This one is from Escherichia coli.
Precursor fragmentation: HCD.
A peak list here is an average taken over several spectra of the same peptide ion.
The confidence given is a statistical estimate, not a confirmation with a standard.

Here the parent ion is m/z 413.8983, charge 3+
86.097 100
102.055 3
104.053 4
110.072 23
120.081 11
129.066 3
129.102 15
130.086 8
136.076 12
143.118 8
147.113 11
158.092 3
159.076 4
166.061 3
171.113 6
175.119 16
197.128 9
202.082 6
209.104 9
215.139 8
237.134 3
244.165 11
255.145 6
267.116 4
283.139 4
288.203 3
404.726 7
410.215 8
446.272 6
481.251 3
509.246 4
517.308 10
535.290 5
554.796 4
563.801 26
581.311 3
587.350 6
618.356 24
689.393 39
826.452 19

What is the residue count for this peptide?
13 residues.

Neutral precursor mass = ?
1238.673 Da = 3 × (m/z − 1.00728).

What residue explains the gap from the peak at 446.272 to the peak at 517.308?
Measured gap 71.036 versus residue mass 71.037: a match to alanine (A).

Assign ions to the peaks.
[(175.119, "y1"), (288.203, "y2"), (446.272, "y4"), (517.308, "y5"), (618.356, "y6"), (689.393, "y7"), (826.452, "y8"), (535.290, "y11^2"), (563.801, "y12^2"), (171.113, "b2"), (158.092, "y1-NH3"), (404.726, "y8-H2O^2"), (554.796, "y12-H2O^2"), (143.118, "a2"), (129.066, "internal AG"), (159.076, "internal GT"), (197.128, "internal TL-H2O"), (202.082, "internal GGS"), (209.104, "internal HA"), (215.139, "internal TL"), (237.134, "internal VH"), (86.097, "immonium L/I"), (110.072, "immonium H")]

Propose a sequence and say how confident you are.
LGGSVHATAGTLR
Confidence: confident
Other contenders: none in contention

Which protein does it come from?
Uncharacterized lipoprotein YbjP (ybjP, P75818), residues 153 to 165.